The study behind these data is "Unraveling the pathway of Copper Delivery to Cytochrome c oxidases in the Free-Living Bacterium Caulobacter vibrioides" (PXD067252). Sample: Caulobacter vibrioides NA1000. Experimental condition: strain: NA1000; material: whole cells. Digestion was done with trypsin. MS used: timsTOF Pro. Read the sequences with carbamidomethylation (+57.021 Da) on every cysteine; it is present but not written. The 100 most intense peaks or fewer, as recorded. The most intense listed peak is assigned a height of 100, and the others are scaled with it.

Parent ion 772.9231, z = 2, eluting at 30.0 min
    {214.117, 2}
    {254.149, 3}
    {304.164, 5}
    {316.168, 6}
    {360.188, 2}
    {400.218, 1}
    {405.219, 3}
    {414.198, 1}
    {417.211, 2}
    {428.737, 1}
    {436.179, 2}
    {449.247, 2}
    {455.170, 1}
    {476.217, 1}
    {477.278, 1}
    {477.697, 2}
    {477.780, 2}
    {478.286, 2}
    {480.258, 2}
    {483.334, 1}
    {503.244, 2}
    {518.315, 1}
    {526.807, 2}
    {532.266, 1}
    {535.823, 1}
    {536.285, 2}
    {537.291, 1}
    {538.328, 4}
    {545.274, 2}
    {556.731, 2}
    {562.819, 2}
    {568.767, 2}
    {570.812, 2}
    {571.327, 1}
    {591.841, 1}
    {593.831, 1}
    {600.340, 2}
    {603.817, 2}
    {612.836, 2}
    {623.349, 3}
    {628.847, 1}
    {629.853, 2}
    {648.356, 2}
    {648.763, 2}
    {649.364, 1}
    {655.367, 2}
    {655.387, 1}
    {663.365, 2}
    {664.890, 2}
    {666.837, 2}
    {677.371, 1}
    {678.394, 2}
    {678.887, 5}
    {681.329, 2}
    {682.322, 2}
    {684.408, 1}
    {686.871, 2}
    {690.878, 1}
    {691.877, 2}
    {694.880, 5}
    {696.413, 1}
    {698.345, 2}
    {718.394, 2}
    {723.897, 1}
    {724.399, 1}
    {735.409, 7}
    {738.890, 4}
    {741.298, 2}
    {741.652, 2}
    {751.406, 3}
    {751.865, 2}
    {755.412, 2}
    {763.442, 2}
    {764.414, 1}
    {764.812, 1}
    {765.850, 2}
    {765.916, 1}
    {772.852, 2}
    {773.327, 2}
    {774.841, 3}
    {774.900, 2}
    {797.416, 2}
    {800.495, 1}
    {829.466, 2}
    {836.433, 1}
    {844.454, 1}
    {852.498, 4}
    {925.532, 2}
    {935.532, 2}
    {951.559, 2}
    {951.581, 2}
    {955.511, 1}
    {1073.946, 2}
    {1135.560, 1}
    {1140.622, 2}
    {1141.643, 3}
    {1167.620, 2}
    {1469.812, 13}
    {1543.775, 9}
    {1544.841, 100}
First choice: VGFTPAKQLKDAVNG - firm, 99%
PTMs: none | Bond coverage: 10 of 14 | From protein: DNA-binding protein HU (CCNA_02416, A0A0H3CAE3) | Residues: 78-92 | Protein's organism: Caulobacter vibrioides | Neutral mass: 1543.832 Da
Identified fragments: precursor 1544.841; b14 1469.812; b14++ 735.409; b3 304.164; y13++ 694.880; b4 405.219; y9-H2O++ 477.780; y9-H2O++ 13C 478.286; y11++ 570.812; y4 360.188; b10-H2O++ 526.807; y12-NH3++ 612.836; b13++ 678.394; b9-NH3 925.532; y11 1140.622; b8 829.466; b10++ 535.823; precursor-NH3++ 764.414; y9-NH3 955.511; b12++ 628.847; y8 844.454